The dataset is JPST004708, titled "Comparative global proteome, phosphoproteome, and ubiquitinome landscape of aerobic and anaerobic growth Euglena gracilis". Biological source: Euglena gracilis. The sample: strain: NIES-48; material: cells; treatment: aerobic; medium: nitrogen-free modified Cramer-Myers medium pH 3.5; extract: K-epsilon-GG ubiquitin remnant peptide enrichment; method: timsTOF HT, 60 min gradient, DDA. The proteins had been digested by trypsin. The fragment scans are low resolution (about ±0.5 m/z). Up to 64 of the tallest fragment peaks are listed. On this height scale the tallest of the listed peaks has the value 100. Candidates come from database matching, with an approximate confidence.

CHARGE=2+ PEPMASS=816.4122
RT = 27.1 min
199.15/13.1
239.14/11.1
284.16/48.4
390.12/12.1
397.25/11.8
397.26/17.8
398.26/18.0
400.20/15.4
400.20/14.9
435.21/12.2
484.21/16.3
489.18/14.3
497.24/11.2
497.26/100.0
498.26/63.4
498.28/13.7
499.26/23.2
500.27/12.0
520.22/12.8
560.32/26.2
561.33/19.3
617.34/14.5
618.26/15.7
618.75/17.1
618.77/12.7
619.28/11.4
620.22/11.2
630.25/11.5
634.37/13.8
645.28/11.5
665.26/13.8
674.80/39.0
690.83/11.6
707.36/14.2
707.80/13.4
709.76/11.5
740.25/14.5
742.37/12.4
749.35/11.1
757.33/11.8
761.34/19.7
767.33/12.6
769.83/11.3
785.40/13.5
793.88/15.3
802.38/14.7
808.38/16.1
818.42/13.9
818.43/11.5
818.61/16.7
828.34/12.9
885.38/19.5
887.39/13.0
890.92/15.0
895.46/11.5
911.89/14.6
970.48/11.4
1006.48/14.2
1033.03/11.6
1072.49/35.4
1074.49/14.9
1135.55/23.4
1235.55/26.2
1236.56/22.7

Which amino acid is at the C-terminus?
That is arginine (R).

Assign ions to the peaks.
y4 (400.20), y5 (497.26), y7 (740.25), y8 (887.39), y10 (1072.49), y11 (1235.55), y11^2 (618.26), y12^2 (674.80), b3 (284.16), b4 (397.26), b5 (560.32), b6 (617.34), b9 (1006.48), b10 (1135.55), y11 isotope (1236.56)

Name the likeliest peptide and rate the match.
VALIYGQM[Oxidation]NEPPGAR
Match confidence: 0.99
Next best: none

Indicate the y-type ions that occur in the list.
y4, y5, y7, y8, y10, y11 and y12.